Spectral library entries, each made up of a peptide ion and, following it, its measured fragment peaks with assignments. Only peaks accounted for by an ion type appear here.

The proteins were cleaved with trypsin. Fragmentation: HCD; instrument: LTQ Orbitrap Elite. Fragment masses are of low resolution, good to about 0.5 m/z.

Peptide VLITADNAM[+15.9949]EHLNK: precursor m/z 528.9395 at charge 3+
147.05; 174 y1
185.21; 999 a2
213.19; 634 b2
261.19; 192 y2
487.17; 156 y8++
579.95; 431 y10++
630.47; 824 y11++
640.44; 153 y5
687.01; 732 y12++
1158.68; 158 y10
Match probability: 99%

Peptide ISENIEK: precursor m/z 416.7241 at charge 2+
129.11; 109 y1-H2O
147.14; 88 y1
173.10; 161 a2
183.11; 51 b2-H2O
201.09; 106 b2
258.16; 107 y2-H2O
276.17; 153 y2
389.32; 67 y3
444.23; 96 b4
486.29; 35 y4-NH3
503.29; 109 y4
504.26; 34 y4 iso1
614.31; 47 y5-H2O
632.38; 198 y5
633.27; 59 y5 iso1
701.35; 35 y6-H2O
719.43; 999 y6
720.39; 292 y6 iso1
Match probability: 99%

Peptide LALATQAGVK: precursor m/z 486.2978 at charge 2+
129.08; 72 y1-H2O
147.08; 81 y1
157.12; 926 a2
185.15; 982 b2
298.24; 165 b3
302.27; 68 y6++
303.22; 93 y3
328.79; 84 y7-H2O++
341.29; 42 a4
369.17; 49 b4
374.23; 133 y4
385.43; 268 y8-H2O++
394.34; 118 y8++
502.28; 113 y5
603.40; 641 y6
604.30; 170 y6 iso1
656.38; 103 y7-H2O
674.40; 942 y7
675.45; 290 y7 iso1
769.42; 51 y8-H2O
787.54; 999 y8
788.52; 409 y8 iso1
858.54; 370 y9
859.52; 181 y9 iso1
Match probability: 99%